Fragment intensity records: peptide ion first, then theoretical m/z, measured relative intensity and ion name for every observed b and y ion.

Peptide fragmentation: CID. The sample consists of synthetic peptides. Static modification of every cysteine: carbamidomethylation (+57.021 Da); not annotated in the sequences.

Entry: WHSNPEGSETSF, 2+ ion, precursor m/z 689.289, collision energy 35
253.118[46.5] (y2)
324.146[27.1] (b2)
354.166[18.7] (y3)
376.162[1.1] (b6++)
404.672[1.0] (b7++)
411.178[10.4] (b3)
448.188[3.1] (b8++)
483.209[16.4] (y4)
512.710[16.8] (b9++)
525.220[60.1] (b4)
563.233[38.4] (b10++)
570.241[12.2] (y5)
596.249[3.2] (y11++)
606.749[100.0] (b11++)
622.273[7.3] (b5)
627.262[26.4] (y6)
751.316[71.7] (b6)
756.305[6.2] (y7)
808.337[31.0] (b7)
853.357[93.5] (y8)
895.369[44.2] (b8)
967.400[8.9] (y9)
1024.412[78.1] (b9)
1054.432[7.1] (y10)
1125.460[86.3] (b10)
1191.491[0.3] (y11)
1212.492[13.4] (b11)

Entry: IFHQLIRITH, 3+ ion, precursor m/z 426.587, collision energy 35
129.066[0.4] (y2++)
156.077[7.6] (y1)
257.124[1.1] (y2)
261.160[9.1] (b2)
263.642[0.7] (b4++)
263.658[0.7] (y4++)
320.184[1.5] (b5++)
320.200[1.5] (y5++)
370.208[1.3] (y3)
376.726[2.4] (b6++)
376.742[2.4] (y6++)
398.219[6.7] (b3)
440.772[18.0] (y7++)
454.777[1.3] (b7++)
509.301[100.0] (y8++)
511.319[2.5] (b8++)
526.277[3.1] (b4)
526.310[3.1] (y4)
561.843[5.6] (b9++)
582.835[41.7] (y9++)
639.361[3.0] (b5)
639.394[3.0] (y5)
752.445[4.3] (b6)
752.478[4.3] (y6)
880.536[2.6] (y7)
908.547[0.3] (b7)
1017.595[0.1] (y8)

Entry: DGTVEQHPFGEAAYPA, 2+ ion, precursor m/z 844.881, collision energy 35
274.103[0.2] (b3)
350.171[10.0] (y3)
373.172[0.6] (b4)
421.208[1.7] (y4)
492.245[2.0] (y5)
502.214[2.0] (b5)
506.230[0.6] (b9++)
530.248[0.9] (y10++)
534.741[0.3] (b10++)
594.278[1.8] (y11++)
599.262[1.0] (b11++)
621.288[1.3] (y6)
630.273[2.1] (b6)
634.781[8.2] (b12++)
658.799[5.2] (y12++)
670.299[20.0] (b13++)
678.309[2.9] (y7)
708.333[2.7] (y13++)
751.831[66.5] (b14++)
758.857[3.2] (y14++)
767.332[3.4] (b7)
787.368[26.8] (y15++)
800.357[33.1] (b15++)
825.378[1.7] (y8)
864.385[0.8] (b8)
922.430[3.2] (y9)
1011.453[4.5] (b9)
1059.489[3.3] (y10)
1068.474[1.3] (b10)
1187.548[2.5] (y11)
1197.517[4.9] (b11)
1268.554[4.1] (b12)
1316.591[2.1] (y12)
1339.591[23.5] (b13)
1415.659[0.4] (y13)
1502.655[100.0] (b14)
1573.728[0.1] (y15)

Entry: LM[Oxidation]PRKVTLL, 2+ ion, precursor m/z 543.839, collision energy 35
245.186[8.2] (y2)
261.127[17.0] (b2)
287.202[0.5] (y5++)
321.691[0.9] (b5++)
346.234[2.3] (y3)
358.180[0.7] (b3)
365.253[0.6] (y6++)
371.226[3.0] (b6++)
413.779[21.2] (y7++)
421.749[12.4] (b7++)
445.302[0.7] (y4)
478.292[33.9] (b8++)
487.297[100.0] (y8++)
514.281[2.0] (b4)
573.397[1.6] (y5)
642.376[4.1] (b5)
729.498[0.9] (y6)
741.444[17.6] (b6)
826.551[66.7] (y7)
842.492[9.7] (b7)
955.576[1.2] (b8)
973.586[0.5] (y8)

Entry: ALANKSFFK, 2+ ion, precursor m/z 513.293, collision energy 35
147.113[2.0] (y1)
185.128[21.4] (b2)
256.166[5.6] (b3)
294.181[9.3] (y2)
328.692[0.3] (y5++)
366.706[0.1] (b7++)
370.208[3.4] (b4)
385.713[6.7] (y6++)
421.232[100.0] (y7++)
440.240[0.1] (b8++)
441.250[7.0] (y3)
477.774[43.2] (y8++)
498.303[3.7] (b5)
528.282[23.1] (y4)
585.336[3.0] (b6)
656.377[13.5] (y5)
732.404[8.3] (b7)
770.420[27.7] (y6)
841.457[79.6] (y7)
879.472[19.7] (b8)
954.541[1.1] (y8)

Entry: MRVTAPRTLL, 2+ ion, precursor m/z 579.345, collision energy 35
245.186[5.0] (y2)
280.155[0.6] (b5++)
288.149[36.3] (b2)
300.197[0.6] (y5++)
328.681[2.8] (b6++)
346.234[1.4] (y3)
386.240[0.8] (y7++)
387.217[5.8] (b3)
406.732[44.8] (b7++)
457.255[26.4] (b8++)
488.265[8.5] (b4)
502.335[7.3] (y4)
513.797[44.1] (b9++)
513.825[44.1] (y9++)
559.302[48.2] (b5)
599.388[44.2] (y5)
656.355[4.0] (b6)
670.425[28.5] (y6)
771.472[70.0] (y7)
812.456[1.5] (b7)
870.541[100.0] (y8)
913.504[0.7] (b8)
1026.588[1.2] (b9)
1026.642[1.2] (y9)

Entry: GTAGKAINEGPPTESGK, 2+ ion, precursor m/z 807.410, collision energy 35
230.114[0.1] (b3)
287.135[2.2] (b4)
291.166[10.8] (y3)
357.201[0.4] (b8++)
415.230[10.2] (b5)
420.209[5.4] (y4)
450.233[3.1] (b10++)
451.217[0.6] (y9++)
486.267[18.7] (b6)
508.238[0.5] (y10++)
521.257[2.9] (y5)
547.285[0.3] (b12++)
564.780[1.5] (y11++)
599.351[31.0] (b7)
600.299[6.6] (y12++)
618.309[10.2] (y6)
662.331[1.3] (b14++)
664.346[13.7] (y13++)
692.857[29.4] (y14++)
713.394[13.1] (b8)
715.362[74.1] (y7)
728.376[28.4] (y15++)
734.357[2.6] (b16++)
772.384[100.0] (y8)
778.899[4.1] (y16++)
842.437[30.0] (b9)
899.458[30.5] (b10)
901.426[33.5] (y9)
996.511[5.1] (b11)
1015.469[93.2] (y10)
1093.564[2.2] (b12)
1128.553[58.1] (y11)
1194.611[6.2] (b13)
1199.590[81.4] (y12)
1323.654[21.2] (b14)
1327.685[3.2] (y13)
1384.707[3.8] (y14)
1410.686[6.3] (b15)
1455.744[1.2] (y15)
1467.707[4.4] (b16)

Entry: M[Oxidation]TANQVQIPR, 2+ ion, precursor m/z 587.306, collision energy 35
175.119[4.1] (y1)
249.090[20.4] (b2)
272.172[100.0] (y2)
306.695[0.1] (y5++)
320.127[7.5] (b3)
370.724[0.7] (y6++)
385.256[49.4] (y3)
427.746[1.2] (y7++)
434.170[6.3] (b4)
463.264[1.5] (y8++)
513.314[49.5] (y4)
562.229[15.9] (b5)
612.383[30.0] (y5)
661.297[15.9] (b6)
740.441[16.3] (y6)
789.356[19.3] (b7)
854.484[45.4] (y7)
902.440[61.6] (b8)
925.521[23.8] (y8)
999.493[2.5] (b9)
1026.569[2.0] (y9)

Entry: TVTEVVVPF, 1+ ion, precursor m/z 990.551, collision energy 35
302.171[0.2] (b3)
362.207[0.5] (y3)
431.214[1.0] (b4)
461.276[0.3] (y4)
530.282[5.6] (b5)
560.344[0.3] (y5)
629.350[31.7] (b6)
689.387[0.2] (y6)
728.419[100.0] (b7)
790.435[0.4] (y7)
825.472[3.5] (b8)
889.503[0.1] (y8)